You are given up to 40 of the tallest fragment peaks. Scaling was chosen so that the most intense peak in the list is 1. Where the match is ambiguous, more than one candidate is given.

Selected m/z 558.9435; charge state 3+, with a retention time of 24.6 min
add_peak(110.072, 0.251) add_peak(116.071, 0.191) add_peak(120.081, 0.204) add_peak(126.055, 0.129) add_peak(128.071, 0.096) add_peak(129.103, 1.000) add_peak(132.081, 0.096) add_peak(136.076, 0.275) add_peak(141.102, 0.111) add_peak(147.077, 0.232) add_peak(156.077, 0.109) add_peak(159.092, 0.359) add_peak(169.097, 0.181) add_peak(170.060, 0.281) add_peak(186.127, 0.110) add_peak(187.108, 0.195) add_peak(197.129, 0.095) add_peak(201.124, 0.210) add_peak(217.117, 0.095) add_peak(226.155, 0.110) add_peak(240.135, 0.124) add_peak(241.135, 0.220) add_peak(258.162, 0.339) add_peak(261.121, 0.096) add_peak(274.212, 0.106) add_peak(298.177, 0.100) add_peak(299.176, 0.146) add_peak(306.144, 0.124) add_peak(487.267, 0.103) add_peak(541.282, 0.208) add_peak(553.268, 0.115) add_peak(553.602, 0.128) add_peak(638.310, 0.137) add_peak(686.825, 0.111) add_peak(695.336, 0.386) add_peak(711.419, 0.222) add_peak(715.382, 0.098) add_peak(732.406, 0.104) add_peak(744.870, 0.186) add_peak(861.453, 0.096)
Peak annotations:
147.08: y1
261.12: y2
732.41: y6
861.45: y7
638.31: y11++
695.34: y12++
744.87: y13++
715.38: y6-NH3
686.83: y12-NH3++
258.16: a2
553.27: precursor-NH3+++
159.09: W immonium
553.60: precursor-NH3+++ 13C
Possible peptides:
1) WVNADDLEKNKTNQ: 99%
Mods: none | Calculated mass: 1673.8009 Da | Matched intensity: 32% | Bonds covered: 7 of 13 | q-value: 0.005 | From protein: NADH dehydrogenase [ubiquinone] 1 alpha subcomplex subunit 11 (LOC103506691, A0A1S3CWM4) | Position in protein: 175-188 | Organism: Diaphorina citri | Residues the ladder does not order: A4-L7, K9-T12

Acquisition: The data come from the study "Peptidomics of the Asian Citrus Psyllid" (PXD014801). Taxon: Diaphorina citri. No protease step here; the peptides were measured undigested. Recorded on Orbitrap Fusion Lumos.